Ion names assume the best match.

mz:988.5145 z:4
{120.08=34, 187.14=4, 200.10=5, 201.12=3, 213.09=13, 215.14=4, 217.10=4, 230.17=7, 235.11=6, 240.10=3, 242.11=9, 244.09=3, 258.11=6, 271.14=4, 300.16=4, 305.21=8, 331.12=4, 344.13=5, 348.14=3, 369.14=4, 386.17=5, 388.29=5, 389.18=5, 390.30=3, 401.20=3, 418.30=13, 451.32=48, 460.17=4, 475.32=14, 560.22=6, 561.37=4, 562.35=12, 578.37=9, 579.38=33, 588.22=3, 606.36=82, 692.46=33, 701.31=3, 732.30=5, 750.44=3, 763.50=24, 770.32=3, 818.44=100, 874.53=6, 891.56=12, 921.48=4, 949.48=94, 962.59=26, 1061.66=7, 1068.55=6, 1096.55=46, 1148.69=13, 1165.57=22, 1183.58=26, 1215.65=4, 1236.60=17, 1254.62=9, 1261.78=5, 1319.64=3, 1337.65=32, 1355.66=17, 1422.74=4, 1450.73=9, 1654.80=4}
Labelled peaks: [(451.32, "y1"), (579.38, "y2"), (692.46, "y3"), (763.50, "y4"), (891.56, "y5"), (962.59, "y6"), (1061.66, "y7"), (1148.69, "y8"), (1261.78, "y9"), (418.30, "b1"), (475.32, "b2"), (606.36, "b3"), (818.44, "b5"), (949.48, "b6"), (1096.55, "b7"), (1183.58, "b8"), (1254.62, "b9"), (1355.66, "b10"), (1654.80, "b13"), (561.37, "y2-H2O"), (562.35, "y2-NH3"), (874.53, "y5-NH3"), (1165.57, "b8-H2O"), (1236.60, "b9-H2O"), (1337.65, "b10-H2O"), (1450.73, "b11-H2O"), (390.30, "a1"), (578.37, "a3"), (921.48, "a6"), (1068.55, "a7"), (187.14, "int(TL-CO)"), (200.10, "int(AQ)"), (201.12, "int(SL)"), (213.09, "int(PD)"), (215.14, "int(TL)"), (217.10, "int(FS-H2O)"), (235.11, "int(FS)"), (240.10, "int(QE-H2O)"), (244.09, "int(DQ)"), (258.11, "int(QE)"), (271.14, "int(AQA)"), (300.16, "int(LAD)"), (331.12, "int(SDQ)"), (344.13, "int(MPD)"), (386.17, "int(QEQ)"), (401.20, "int(TLAD)"), (460.17, "int(SDQE)"), (120.08, "immonium F"), (305.21, "intact tag")]
Best hit: [+304.2071]-LGMPDMFSATLADFTSLSDQEQLSVAQALQK[+304.2071]
Confidence in the match: confident
Modified residues: a TMTpro tag on the N-terminus and a TMTpro tag on K31
Elemental formula: C161[13C]14H282N38[15N]4O56S2
Monoisotopic mass: 3950.0302 Da
Precursor error: -0.3 ppm
Explained intensity: 93%
Bonds covered: 19 of 30
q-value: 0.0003
Protein match: Plasminogen activator inhibitor 1 (Serpine1, P22777)
Position in protein: 316-346
Observed mass: 3950.029 Da

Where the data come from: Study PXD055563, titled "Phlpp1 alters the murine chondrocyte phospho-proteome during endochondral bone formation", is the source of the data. The sample under study is from Mus musculus. Recorded for this sample: material: chondrocytes; extract: total protein (unenriched); fraction: 01. Proteins were cut into peptides with trypsin. The instrument used was Orbitrap Fusion Lumos.